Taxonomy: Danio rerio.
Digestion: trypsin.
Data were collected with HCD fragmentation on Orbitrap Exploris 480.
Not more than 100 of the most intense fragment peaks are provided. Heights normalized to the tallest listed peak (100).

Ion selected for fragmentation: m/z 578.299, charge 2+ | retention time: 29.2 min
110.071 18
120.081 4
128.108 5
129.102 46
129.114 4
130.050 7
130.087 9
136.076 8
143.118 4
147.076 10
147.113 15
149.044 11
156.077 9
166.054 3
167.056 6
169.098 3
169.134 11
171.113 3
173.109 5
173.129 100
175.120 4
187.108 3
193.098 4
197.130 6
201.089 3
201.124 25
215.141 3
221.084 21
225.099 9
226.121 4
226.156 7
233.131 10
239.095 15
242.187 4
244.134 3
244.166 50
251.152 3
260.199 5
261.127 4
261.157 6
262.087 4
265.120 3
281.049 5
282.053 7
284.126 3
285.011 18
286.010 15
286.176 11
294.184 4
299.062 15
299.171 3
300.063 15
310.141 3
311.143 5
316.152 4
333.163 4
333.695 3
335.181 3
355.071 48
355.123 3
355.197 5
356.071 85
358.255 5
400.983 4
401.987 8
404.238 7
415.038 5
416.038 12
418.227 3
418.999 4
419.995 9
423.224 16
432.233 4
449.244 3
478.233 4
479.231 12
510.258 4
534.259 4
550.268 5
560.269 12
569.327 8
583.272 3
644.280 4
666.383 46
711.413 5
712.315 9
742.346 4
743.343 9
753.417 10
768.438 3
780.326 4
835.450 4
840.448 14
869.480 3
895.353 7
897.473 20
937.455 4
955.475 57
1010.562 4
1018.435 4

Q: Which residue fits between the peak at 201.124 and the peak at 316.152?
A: The peaks are 115.028 apart, matching aspartate (D) with residue mass 115.027.

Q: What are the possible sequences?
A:
* TVDSSPPVEPK [99%]

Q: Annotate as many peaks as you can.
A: 173.129 -> a2; 955.475 -> y9; 244.166 -> y2; 129.102 -> y1-H2O; 666.383 -> y6; 201.124 -> b2; 423.224 -> PPVE internal; 147.113 -> y1; 840.448 -> y8; 753.417 -> y7; 130.087 -> y1-NH3; 569.327 -> y5; 226.156 -> y2-H2O; 355.197 -> y3-H2O; 294.184 -> PPV internal; 937.455 -> y9-H2O; 316.152 -> b3; 333.695 -> y6++

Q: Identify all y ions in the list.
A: y1, y2, y5, y6, y7, y8 and y9.